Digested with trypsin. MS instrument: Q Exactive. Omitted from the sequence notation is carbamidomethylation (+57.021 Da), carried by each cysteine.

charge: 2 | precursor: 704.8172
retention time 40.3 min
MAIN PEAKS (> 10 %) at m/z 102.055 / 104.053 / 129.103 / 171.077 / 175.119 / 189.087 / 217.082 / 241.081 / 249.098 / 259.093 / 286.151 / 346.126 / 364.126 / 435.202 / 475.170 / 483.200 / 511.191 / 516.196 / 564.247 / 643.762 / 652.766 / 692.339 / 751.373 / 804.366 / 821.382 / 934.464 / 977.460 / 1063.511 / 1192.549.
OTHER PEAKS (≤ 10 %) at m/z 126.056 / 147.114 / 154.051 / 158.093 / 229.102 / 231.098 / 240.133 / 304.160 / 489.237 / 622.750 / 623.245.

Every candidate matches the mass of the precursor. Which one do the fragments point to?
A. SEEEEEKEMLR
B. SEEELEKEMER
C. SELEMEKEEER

Option: B; peptide: SEEELEKEMER.

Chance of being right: 99%
Ion assignments: 175.119 -> y1, 304.160 -> y2, 435.202 -> y3, 564.247 -> y4, 692.339 -> y5, 821.382 -> y6, 934.464 -> y7, 1063.511 -> y8, 1192.549 -> y9, 217.082 -> b2, 346.126 -> b3, 475.170 -> b4, 158.093 -> y1-NH3, 286.151 -> y2-H2O, 189.087 -> a2, 231.098 -> int. EE-CO, 241.081 -> int. EE-H2O, 259.093 -> int. EE, 102.055 -> Imm-E, 104.053 -> Imm-M